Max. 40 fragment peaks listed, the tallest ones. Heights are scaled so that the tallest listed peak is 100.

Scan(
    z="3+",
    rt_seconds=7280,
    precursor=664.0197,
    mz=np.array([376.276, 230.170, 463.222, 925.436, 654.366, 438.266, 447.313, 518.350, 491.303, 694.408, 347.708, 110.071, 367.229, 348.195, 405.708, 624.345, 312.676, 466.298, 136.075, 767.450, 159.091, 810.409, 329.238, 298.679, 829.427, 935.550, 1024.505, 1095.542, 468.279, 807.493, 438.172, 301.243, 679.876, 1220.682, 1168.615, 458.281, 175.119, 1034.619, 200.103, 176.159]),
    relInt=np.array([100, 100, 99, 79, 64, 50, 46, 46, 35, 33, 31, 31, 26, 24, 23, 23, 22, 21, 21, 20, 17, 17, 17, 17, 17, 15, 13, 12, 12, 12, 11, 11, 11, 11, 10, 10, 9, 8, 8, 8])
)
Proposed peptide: [TMT6plex]-HAWADDVAQIYDK[TMT6plex]
Est. probability: 0.99
Mods: a TMT 6/10/11-plex tag on the N-terminus and a TMT 6/10/11-plex tag on K13 | Elemental formula: C85[13C]8H138N20[15N]2O26 | Explained intensity: 69% | Backbone bonds with an ion: 12 of 12 | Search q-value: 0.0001 | From protein: CCR4-NOT transcription complex subunit 1 (CNOT1, A0A0B8RTU0) | Position in protein: 1601-1613 | Protein's organism: Sus scrofa | Precursor neutral mass: 1989.037 Da
Labelled peaks: 376.276 y1 +K[TMT6plex]; 491.303 y2 +D; 654.366 y3 +Y; 767.450 y4 +I; 367.229 b1 +[TMT6plex]-H; 438.266 b2 +A; 624.345 b3 +W; 312.676 b3²⁺; 348.195 b4²⁺ +A; 810.409 b5 +D; 405.708 b5²⁺; 925.436 b6 +D; 463.222 b6²⁺; 1024.505 b7 +V; 1095.542 b8 +A; 200.103 AQ internal; 110.071 imm(H); 136.075 imm(Y); 159.091 imm(W); 230.170 tag ion
Probable second peptide in the scan: [TMT6plex]-VHLDIQVGEHANDYAEIAAK[TMT6plex]/4 at m/z 663.61, with 447.313 y2; 466.298 b2; 518.350 y3; 694.408 b4; 807.493 b5; 935.550 b6; 1034.619 b7; 1220.682 b9

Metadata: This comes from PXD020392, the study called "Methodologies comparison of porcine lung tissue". Source species: Sus scrofa domesticus. The study compares lung proteomes of control pigs and pigs that breathed hydrogen sulfide, using this as a test case for MS2, SPS-MS3 and real-time-search MS3 acquisition of TMT-labelled peptides. All conditions are pooled in one TMT 11-plex, so each run holds a mix of control and H2S samples and differs only in acquisition method. Sample details: material: lung tissue; tmt mix: control and hydrogen sulfide inhalation lung samples; fraction: fraction 4. Proteins were digested with trypsin. Instrument: Orbitrap Fusion Lumos, HCD.